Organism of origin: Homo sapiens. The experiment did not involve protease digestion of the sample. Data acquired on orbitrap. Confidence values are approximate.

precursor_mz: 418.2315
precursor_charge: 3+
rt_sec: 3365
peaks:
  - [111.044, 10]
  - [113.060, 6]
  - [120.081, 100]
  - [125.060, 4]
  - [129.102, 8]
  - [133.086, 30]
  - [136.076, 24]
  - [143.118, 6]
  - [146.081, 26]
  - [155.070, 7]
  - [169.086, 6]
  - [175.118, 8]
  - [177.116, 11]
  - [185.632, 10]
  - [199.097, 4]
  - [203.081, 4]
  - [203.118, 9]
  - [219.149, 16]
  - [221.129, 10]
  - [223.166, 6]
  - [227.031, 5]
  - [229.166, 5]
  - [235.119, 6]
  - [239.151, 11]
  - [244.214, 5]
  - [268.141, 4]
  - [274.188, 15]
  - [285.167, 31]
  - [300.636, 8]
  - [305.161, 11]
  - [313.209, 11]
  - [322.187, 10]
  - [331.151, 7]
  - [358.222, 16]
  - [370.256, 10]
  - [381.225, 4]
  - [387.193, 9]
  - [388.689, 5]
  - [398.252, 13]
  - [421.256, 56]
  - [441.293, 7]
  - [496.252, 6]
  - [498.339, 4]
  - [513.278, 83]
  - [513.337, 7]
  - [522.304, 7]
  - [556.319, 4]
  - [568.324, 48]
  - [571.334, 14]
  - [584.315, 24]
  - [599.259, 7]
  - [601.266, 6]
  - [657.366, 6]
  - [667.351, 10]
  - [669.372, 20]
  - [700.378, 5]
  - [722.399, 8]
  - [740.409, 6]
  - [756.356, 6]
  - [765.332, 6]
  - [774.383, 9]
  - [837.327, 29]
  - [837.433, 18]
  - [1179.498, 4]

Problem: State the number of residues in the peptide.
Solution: Residue count: 10.

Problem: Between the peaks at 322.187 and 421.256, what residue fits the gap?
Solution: The two peaks differ by 99.069; this matches valine (V), residue mass 99.068.

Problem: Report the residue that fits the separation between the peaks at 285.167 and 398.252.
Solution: Difference 113.085, in line with leucine or isoleucine (L/I) (residue mass 113.084).

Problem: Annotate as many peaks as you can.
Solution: y2 +RF (322.19); y3 +V (421.26); y4 +F (568.32); y5 +T (669.37); y6 +A (740.41); b2 +RQ (285.17); b3 +I (398.25); b4 +D (513.28); b5 +A (584.32); y2-17 (305.16); y6-18 (722.40); y7-18 (837.43); b2-17 (268.14); b3-17 (381.23); b4-17 (496.25); b6-18 (667.35); a3 (370.26); a5 (556.32); imm(F) (120.08)

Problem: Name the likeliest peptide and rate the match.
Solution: RQIDATFVRF
Confidence: confident